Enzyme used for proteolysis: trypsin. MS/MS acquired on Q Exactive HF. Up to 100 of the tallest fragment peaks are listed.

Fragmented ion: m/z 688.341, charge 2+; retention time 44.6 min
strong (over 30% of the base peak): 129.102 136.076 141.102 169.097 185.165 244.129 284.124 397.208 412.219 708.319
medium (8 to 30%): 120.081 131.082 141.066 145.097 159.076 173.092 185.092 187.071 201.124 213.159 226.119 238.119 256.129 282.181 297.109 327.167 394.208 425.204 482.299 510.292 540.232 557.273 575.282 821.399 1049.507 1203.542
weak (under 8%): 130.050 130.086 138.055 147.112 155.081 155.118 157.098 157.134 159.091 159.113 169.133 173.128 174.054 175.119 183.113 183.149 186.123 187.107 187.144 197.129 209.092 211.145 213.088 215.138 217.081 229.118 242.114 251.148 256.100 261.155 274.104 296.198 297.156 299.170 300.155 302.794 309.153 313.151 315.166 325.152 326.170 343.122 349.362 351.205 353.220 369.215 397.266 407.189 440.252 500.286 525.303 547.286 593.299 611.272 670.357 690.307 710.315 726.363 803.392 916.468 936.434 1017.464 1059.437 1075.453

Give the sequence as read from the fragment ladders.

Neutral precursor mass: 1374.667 Da, from m/z 688.341 at charge 2+.

The y series goes from the C-terminus, and its starting value is water plus a proton (19.018):
y2 297.109: +278.091 = a gap (could be D + Y, or F + M, or M + M(+15.99), in either order)
y3 425.204: +128.095 = K
y4 540.232: +115.028 = D
y5 611.272: +71.040 = A
y6 708.319: +97.047 = P
y7 821.399: +113.080 = L/I
y8 936.434: +115.035 = D
y9 1049.507: +113.073 = L/I
Beyond the last y ion, up to the whole peptide (MH+): 326.17 = unidentified residues

Stepping through the b ions from the N-terminus, beginning from a proton (1.007):
b2 159.076: +158.069 = a gap (could be A + S, or G + T, in either order)
b3 256.129: +97.053 = P
b4 327.167: +71.038 = A
b5 440.252: +113.085 = L/I

Combined: (158.069 Da)PALDLPADK(278.091 Da). These steps give only the mass of each gap. I and L are not distinguished.

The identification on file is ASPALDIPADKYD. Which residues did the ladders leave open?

158.069 = AS (calculated 158.069)
278.091 = YD (calculated 278.090)
Calculated mass 1374.667 Da; observed 1374.667 Da.

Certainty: almost certain, 99%
Ion assignments: 297.109 [y2], 425.204 [y3], 540.232 [y4], 611.272 [y5], 708.319 [y6], 821.399 [y7], 936.434 [y8], 1049.507 [y9], 159.076 [b2], 256.129 [b3], 327.167 [b4], 440.252 [b5], 407.189 [y3-H2O], 690.307 [y6-H2O], 803.392 [y7-H2O], 141.066 [b2-H2O], 238.119 [b3-H2O], 309.153 [b4-H2O], 131.082 [a2], 299.170 [a4], 282.181 [int(PAL)], 284.124 [int(PAD)], 300.155 [int(ALD)], 315.166 [int(ADK)], 326.170 [int(DIP)], 369.215 [int(SPAL)], 397.208 [int(PALD)], 412.219 [int(PADK)], 510.292 [int(PALDI)], 575.282 [int(PADKY)], 136.076 [Imm-Y]